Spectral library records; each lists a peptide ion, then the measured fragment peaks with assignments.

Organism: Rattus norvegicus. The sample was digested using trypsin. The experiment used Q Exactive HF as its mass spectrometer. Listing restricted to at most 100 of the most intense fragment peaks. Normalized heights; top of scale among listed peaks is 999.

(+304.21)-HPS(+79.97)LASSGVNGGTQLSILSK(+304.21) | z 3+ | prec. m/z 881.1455
110.071 339 imm H
112.050 336
120.081 121
136.062 453
136.076 356
138.055 283
152.057 654
159.092 120
167.082 125
168.066 86
169.133 55
175.119 291
183.149 64
185.092 71
185.128 64 internal LA
198.087 75
199.071 54
199.107 56
201.087 73
201.123 71 internal LS
204.087 194
212.103 56
226.118 61
230.170 293
242.150 54 internal QL
258.108 68
295.140 63
304.677 122 b3-H3PO4^2
305.214 350 whole tag
311.172 94 internal QLS-H2O
312.049 97
323.224 95
329.182 60 internal QLS
330.060 79
347.222 53
348.070 56
361.219 75 b4-H3PO4^2
366.140 61
376.254 53
388.288 192
406.263 72
414.219 142
414.278 131 a1
418.298 73
442.273 831 b1
445.726 68 b5^2
449.236 78
449.736 99
450.318 55
451.320 999 y1
503.276 90
522.358 207
524.261 54
534.321 182
538.352 743 y2
548.373 111
550.387 130
564.405 60
596.804 82
608.346 110 b3-H3PO4
618.836 109 b10-H3PO4^2
622.856 61
635.404 79
651.435 785 y3
653.305 63
675.856 85 b12-H3PO4^2
697.384 179
717.874 92
721.433 72 b4-H3PO4
726.387 63 b13-H3PO4^2
764.521 278 y4
775.375 100 b13^2
781.903 71
783.883 85
790.911 92
792.471 97 b5-H3PO4
826.427 123
851.552 657 y5
862.576 94
864.439 63
883.393 77
890.445 79 b5
897.461 461
911.442 75
921.945 60
935.577 88
964.638 166 y6
996.528 58
997.528 59
1012.441 54
1023.553 156 b8-H3PO4
1067.572 61
1103.522 101 b8-H2O
1126.554 55
1141.499 58
1162.109 63
1220.599 83 b9
1334.633 71 b10
1531.718 264 b13-H2O
1677.795 192 b14
Certainty: 99%

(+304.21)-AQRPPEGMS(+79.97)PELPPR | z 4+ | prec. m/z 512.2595
110.071 96
112.050 24
112.087 16 imm R-NH3
114.102 23
115.086 23
116.071 24
120.081 24
125.071 21
136.062 37
136.076 23
138.055 74
139.086 49
152.057 40
158.092 19 y1-NH3
167.081 93
168.065 43
173.128 112
175.119 242 y1
183.149 17
185.116 94 y3^2
186.076 23
195.076 27
195.113 19
199.107 27
201.123 38
204.086 117
212.139 23
222.123 287
222.132 18
227.102 34
230.170 42
235.118 28
250.118 76
255.145 45 y2-NH3
270.127 22
272.171 117 y2
294.693 55
305.214 67 whole tag
309.192 20
319.172 18
330.709 37 b3^2
348.256 19 a1
351.214 67 y3-H2O
352.197 65 y3-NH3
369.224 559 y3
376.252 75 b1
388.287 45
398.884 21
420.232 16
431.234 19
434.199 18
447.288 217
447.772 34
451.319 204
482.308 233 y4
518.362 32
546.356 270
579.378 19
586.310 16 b8^2
588.379 62
593.340 96 y5-H2O
595.836 25
611.352 74 y5
636.868 21
637.272 23
643.384 19 b3-NH3
645.425 107
650.296 20
685.431 248
717.353 19
726.321 46
756.468 19
807.331 16
856.485 42
866.540 175
955.561 54 a6
983.557 154 b6
993.532 16
998.549 17
1012.583 38 a7
1040.580 195 b7
1055.612 105
1085.521 24
1143.626 77
1152.667 206
1212.646 135
1240.641 325 b9-H3PO4
1261.694 27
1283.617 26
1306.614 16
1307.604 19
1309.698 999
1310.620 30
1312.622 30
1337.694 112 b10-H3PO4
1401.779 40
1438.741 232
1466.736 507 b11-H3PO4
1484.753 32
1564.710 43 b11
Certainty: 99%

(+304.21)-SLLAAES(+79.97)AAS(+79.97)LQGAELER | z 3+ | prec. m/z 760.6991
110.071 85
115.086 36
120.081 134
136.076 132
141.066 28
152.057 43
158.092 39 y1-NH3
159.092 57
169.097 29
169.134 29
170.081 32
175.119 307 y1
181.061 33
183.113 43
198.076 56
199.071 49
201.087 39 internal AE
212.103 40
224.103 79
226.118 33
226.155 59
230.170 37
242.113 43
243.134 34 internal EL
252.098 58
270.108 149
304.161 45 y2
305.214 41 whole tag
309.711 38
313.150 56
323.134 31
341.145 53
347.167 59
351.129 59
382.207 45
388.287 41
392.246 92 b1
394.208 41
417.246 125 y3
418.297 37
451.320 115
477.245 61
487.319 29 b2-H2O
505.330 329 b2
517.308 48
533.325 33
546.288 98 y4
590.420 33 a3
604.362 44
617.325 87 y5
618.414 652 b3
661.456 31 a4
662.310 88
662.360 27
671.388 51
672.391 61
674.346 728 y6
689.451 999 b4
733.406 141
744.290 75
744.436 51
776.410 58
784.395 49 y7-H2O
785.378 182 y7-NH3
802.404 488 y7
811.448 29
815.473 43
847.391 65
886.509 28
889.531 98 b6
901.493 30
915.488 124 y8
958.551 188 b7-H3PO4
962.490 67
967.486 39
970.553 61
983.582 30
984.510 262 y9-H3PO4
998.545 49
1001.594 424
1002.522 32
1029.589 210 b8-H3PO4
1038.519 30 b7-H2O
1043.511 38
1055.547 408 y10-H3PO4
1082.484 48 y9
1086.571 57
1100.623 57 b9-H3PO4
1126.582 30 y11-H3PO4
1169.647 187
1195.605 122
1198.609 49 b9
1225.613 29
1236.727 55
1254.736 253
1269.646 29
1306.631 32
1324.650 141
1395.688 68
2066.100 49
Certainty: 99%

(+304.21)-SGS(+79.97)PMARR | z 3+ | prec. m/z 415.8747
110.071 35
112.087 132 imm R-NH3
115.087 32
116.071 18
117.065 22
118.062 52
119.066 52
120.069 73
136.062 33
145.060 61
148.092 29
149.089 33
150.099 45
151.096 30
152.057 34
153.102 22
157.108 23 y1-H2O
158.092 25 y1-NH3
166.114 19 y2^2
175.119 486 y1
176.087 23
196.108 59
201.105 24
201.632 51 y3^2
211.119 21
214.640 57
230.170 26
267.152 21 y4^2
284.669 18
285.172 44
293.676 25
297.167 18
305.214 62 whole tag
307.168 106 y5-NH3^2
314.193 19 y2-NH3
341.676 36
342.225 28
350.190 26 y6-H3PO4^2
377.213 25
377.539 47
378.700 53 y7-H3PO4^2
385.230 149 y3-NH3
388.900 23
392.246 117 b1
402.257 46 y3
422.215 42
449.268 66 b2
451.320 31
456.238 28 internal PMAR
459.738 58
473.266 46
474.249 36
478.243 27
479.278 65
490.295 36
495.280 29
516.271 208 y4-NH3
518.289 223 b3-H3PO4
533.297 46 y4
536.299 60
551.305 26
552.307 60
568.331 34
587.347 608
600.292 25
613.323 45 y5-NH3
630.350 451 y5
669.312 19
682.343 18
687.324 39
696.361 22
714.371 28
739.366 165
755.436 19
756.392 45 y7-H3PO4
765.382 20
783.390 38
801.403 28
808.388 25
817.397 21
819.399 19
825.439 22
826.396 129
834.408 26
835.408 44
837.413 27
843.420 46
900.448 38
973.479 130
975.489 112
986.545 23
987.498 129
990.502 560
992.511 554
1008.518 113
1018.502 71
1021.510 32
1145.673 291
1147.630 999
1165.642 188
Certainty: 99%

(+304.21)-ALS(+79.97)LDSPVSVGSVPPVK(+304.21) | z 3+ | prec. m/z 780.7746
110.071 69
112.051 19
120.081 84
136.062 41
136.076 65
141.102 11
152.057 34
155.081 19
157.097 13 internal VG
157.133 13
159.092 11
159.113 33 internal VS-CO
167.081 16 internal SP-H2O
167.118 11 internal PP-CO
169.097 16 internal VS-H2O
169.133 119 internal PV-CO
171.113 13
175.119 34
181.097 16
183.149 15
185.092 15 internal SP
187.107 35 internal VS
195.113 19 internal PP
197.128 45 internal PV
198.087 12
199.107 14
211.144 18
212.103 11
226.118 38 internal SVG-H2O
227.103 17
229.118 13 internal LD
230.170 39
232.177 12
240.098 17
244.129 12 internal SVG
266.150 130 internal SPV-H2O
282.144 15
284.160 34 internal SPV
285.119 12
305.215 42 whole tag
312.192 12
313.150 19
324.224 79 y3^2
348.257 19 a1
353.181 18
372.249 13
376.251 36 b1
388.288 26
393.737 20
404.283 12
418.299 15
428.248 47
437.254 23
450.316 13
451.320 220 y1
457.168 11
462.776 18
476.774 24
485.779 14
486.241 13
489.335 20 b2
509.270 13
515.350 41
548.370 12
550.388 71 y2
558.357 19 b3-H3PO4
560.819 21
564.404 18
569.824 27
578.830 15
584.306 15
608.340 12
620.356 23
634.337 11
647.441 172 y3
651.357 24
671.441 36 b4-H3PO4
704.392 19
726.482 11 y4-H2O
743.490 46
744.493 999 y4
768.455 11
769.462 14
786.466 102
851.445 12
855.487 100
865.508 11
873.498 174 b6-H3PO4
884.444 55 b5
891.508 15
943.485 11 a6
953.466 158 b6-H2O
971.476 138 b6
1041.624 12
1069.619 50 b8-H3PO4
1138.644 28
1167.595 27 b8
1236.622 32 b9-H2O
1255.717 15 b10-H3PO4
1381.764 20
Certainty: 99%